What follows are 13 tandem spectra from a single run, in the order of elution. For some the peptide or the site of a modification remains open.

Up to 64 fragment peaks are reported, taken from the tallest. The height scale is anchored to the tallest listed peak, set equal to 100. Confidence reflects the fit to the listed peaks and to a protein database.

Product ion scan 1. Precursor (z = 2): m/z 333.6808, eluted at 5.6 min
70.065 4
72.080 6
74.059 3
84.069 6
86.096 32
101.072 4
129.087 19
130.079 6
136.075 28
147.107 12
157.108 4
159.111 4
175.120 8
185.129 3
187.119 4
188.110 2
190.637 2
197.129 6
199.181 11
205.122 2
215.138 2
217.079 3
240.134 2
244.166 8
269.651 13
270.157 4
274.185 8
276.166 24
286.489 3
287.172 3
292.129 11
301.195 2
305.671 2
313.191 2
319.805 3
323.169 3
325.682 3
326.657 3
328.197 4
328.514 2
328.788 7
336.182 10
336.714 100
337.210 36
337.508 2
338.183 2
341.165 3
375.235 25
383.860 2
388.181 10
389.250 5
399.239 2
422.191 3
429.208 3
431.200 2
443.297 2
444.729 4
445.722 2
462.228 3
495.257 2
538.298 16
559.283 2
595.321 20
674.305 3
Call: none found

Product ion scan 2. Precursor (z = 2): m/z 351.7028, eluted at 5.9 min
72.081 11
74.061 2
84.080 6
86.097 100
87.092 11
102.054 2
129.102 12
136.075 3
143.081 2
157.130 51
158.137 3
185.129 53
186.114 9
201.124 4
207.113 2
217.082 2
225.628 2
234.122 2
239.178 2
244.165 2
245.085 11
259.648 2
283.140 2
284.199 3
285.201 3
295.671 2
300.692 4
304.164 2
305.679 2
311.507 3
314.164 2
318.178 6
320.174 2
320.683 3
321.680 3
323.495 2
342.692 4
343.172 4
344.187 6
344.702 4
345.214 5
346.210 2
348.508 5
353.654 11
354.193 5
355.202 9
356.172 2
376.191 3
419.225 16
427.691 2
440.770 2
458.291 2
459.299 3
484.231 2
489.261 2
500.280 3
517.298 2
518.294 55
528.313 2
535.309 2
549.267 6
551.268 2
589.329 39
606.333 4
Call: unidentified

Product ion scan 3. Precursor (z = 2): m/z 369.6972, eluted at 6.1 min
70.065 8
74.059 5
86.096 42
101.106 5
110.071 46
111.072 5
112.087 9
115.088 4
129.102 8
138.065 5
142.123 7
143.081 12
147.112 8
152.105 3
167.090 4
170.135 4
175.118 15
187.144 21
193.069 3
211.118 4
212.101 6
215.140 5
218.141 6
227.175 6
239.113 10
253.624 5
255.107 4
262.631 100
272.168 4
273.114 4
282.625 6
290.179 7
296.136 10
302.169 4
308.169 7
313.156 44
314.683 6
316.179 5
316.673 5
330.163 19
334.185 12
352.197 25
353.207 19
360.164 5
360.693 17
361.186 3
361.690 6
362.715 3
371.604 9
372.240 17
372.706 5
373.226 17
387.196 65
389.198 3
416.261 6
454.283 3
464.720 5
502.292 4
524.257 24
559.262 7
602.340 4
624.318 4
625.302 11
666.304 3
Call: unidentified

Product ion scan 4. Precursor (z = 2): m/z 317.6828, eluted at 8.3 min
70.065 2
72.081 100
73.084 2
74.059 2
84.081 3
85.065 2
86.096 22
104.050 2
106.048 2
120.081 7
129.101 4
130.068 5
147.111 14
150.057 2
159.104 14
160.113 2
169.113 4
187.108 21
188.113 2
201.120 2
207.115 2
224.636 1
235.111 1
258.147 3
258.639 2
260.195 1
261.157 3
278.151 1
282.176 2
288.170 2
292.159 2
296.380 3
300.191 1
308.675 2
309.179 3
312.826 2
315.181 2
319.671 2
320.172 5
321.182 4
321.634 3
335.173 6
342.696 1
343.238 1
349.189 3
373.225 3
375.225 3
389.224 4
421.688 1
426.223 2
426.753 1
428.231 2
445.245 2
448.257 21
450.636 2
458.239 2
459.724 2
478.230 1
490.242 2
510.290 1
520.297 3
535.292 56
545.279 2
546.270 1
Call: unknown

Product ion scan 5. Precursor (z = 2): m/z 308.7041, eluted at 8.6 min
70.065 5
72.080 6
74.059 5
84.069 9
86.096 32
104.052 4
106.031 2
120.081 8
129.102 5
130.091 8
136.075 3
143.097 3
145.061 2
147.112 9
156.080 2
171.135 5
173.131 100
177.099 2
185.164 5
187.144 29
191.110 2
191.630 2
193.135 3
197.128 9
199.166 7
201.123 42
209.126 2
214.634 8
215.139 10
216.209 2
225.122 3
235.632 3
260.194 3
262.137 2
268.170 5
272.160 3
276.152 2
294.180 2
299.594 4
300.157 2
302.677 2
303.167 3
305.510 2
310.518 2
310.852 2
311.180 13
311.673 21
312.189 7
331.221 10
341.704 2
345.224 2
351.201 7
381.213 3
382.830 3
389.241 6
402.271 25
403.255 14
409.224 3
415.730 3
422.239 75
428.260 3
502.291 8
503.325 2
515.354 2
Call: none found

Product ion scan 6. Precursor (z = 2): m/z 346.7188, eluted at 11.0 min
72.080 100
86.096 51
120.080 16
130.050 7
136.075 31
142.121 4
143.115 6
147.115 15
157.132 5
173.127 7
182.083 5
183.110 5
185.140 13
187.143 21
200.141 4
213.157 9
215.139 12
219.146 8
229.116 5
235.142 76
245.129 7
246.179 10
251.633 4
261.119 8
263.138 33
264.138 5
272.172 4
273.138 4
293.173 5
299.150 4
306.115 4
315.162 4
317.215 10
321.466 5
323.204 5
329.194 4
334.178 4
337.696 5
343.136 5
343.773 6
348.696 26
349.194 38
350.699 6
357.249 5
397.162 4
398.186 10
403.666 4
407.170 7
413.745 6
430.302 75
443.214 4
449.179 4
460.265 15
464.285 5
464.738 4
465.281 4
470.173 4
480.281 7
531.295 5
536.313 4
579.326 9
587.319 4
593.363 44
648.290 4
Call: unassigned

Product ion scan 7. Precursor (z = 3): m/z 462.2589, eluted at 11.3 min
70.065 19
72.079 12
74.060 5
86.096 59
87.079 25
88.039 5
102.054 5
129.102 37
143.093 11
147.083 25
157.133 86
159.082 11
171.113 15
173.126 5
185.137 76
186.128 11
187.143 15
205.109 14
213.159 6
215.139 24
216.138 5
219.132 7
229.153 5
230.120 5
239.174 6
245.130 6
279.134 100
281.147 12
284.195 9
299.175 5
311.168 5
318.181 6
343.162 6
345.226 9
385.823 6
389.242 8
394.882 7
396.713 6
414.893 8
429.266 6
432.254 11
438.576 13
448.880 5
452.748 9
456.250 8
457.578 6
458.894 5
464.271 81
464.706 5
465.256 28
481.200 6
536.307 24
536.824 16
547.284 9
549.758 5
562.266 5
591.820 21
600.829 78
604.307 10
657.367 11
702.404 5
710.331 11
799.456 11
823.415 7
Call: unidentified

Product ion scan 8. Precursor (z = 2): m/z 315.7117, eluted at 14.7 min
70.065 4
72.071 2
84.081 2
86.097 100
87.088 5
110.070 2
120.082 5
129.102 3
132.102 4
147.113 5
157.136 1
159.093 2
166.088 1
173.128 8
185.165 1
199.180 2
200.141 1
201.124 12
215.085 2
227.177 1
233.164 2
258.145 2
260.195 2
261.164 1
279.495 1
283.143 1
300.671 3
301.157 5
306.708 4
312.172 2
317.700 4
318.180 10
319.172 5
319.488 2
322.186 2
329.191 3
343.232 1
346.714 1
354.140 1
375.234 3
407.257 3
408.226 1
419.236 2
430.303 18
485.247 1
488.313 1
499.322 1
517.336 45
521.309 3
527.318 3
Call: no reliable match

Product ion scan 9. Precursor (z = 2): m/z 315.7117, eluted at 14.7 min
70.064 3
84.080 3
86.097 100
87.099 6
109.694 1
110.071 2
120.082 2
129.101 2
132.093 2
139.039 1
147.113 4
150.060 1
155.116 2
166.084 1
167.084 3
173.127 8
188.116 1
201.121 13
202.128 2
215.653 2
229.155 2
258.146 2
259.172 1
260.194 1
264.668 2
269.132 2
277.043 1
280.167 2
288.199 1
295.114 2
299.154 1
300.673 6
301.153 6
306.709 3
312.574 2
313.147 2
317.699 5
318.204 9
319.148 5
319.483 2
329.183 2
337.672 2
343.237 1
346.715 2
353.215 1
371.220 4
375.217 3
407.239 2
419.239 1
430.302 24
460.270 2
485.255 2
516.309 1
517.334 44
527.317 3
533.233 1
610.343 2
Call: none found

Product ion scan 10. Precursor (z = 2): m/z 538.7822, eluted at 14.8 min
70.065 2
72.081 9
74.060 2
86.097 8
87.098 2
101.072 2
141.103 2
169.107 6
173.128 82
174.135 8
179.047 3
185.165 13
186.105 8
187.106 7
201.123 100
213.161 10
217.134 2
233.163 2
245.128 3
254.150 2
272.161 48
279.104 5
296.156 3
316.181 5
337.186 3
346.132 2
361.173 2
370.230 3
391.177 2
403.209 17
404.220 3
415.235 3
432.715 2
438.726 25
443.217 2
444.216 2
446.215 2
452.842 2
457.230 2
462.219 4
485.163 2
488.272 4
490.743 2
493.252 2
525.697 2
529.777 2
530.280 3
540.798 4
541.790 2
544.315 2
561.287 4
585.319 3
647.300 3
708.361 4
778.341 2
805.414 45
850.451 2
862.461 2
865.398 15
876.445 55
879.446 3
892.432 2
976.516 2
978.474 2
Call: none found

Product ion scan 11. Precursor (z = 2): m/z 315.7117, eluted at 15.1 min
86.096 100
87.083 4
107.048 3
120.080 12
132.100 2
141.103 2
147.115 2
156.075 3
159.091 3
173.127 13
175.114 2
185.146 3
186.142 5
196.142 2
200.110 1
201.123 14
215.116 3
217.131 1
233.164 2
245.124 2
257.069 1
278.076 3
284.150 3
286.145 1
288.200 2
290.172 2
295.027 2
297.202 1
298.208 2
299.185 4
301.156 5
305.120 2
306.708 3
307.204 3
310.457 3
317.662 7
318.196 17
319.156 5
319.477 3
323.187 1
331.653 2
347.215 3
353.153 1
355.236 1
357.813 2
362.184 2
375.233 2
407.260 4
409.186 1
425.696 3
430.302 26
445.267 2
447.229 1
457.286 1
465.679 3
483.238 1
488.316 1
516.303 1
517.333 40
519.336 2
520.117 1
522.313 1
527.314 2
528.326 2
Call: no reliable match

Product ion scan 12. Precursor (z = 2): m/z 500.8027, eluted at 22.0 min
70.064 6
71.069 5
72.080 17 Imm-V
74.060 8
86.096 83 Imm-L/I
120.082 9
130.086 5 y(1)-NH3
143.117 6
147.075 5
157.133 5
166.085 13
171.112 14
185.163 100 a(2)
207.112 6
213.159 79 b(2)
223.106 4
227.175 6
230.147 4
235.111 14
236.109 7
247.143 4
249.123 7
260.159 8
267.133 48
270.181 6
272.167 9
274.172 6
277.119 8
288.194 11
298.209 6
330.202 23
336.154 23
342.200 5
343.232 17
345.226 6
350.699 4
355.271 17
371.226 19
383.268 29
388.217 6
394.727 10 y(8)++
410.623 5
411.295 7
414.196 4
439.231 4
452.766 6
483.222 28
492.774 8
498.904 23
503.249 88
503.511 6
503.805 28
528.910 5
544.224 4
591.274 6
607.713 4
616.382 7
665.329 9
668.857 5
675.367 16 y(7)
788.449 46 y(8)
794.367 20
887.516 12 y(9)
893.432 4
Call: IVIDSVGGIK
Confidence: 40%

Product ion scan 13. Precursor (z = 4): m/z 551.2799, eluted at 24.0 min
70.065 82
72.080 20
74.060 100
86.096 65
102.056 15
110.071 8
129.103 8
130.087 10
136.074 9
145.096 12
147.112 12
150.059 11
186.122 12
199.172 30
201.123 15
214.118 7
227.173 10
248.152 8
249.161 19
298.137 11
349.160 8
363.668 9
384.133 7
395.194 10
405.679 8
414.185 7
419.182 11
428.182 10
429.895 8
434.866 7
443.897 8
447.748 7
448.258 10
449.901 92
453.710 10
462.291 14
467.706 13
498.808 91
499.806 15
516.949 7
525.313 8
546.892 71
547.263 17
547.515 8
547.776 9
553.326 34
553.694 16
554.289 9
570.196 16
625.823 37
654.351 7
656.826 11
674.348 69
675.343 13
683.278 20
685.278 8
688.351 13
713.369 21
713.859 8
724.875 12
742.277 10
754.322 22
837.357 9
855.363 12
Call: none found

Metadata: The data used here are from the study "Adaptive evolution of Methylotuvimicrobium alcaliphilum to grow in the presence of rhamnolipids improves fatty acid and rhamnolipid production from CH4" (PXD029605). The material is from Methylotuvimicrobium alcaliphilum 20Z. The study asks how a Methylotuvimicrobium alcaliphilum strain adapted by laboratory evolution to tolerate rhamnolipids differs from its parent when grown on methane without rhamnolipids. The wild-type and adapted (DASS) strains were grown in triplicate in Pi medium under methane–air, and cells were harvested at 24 and 48 h for whole-proteome analysis. Proteomic results were combined with metabolite and fatty acid measurements. Experimental condition: material: cells; medium: Pi medium with methane. The digestion used trypsin. Data were collected on 6550 iFunnel Q-TOF LC/MS.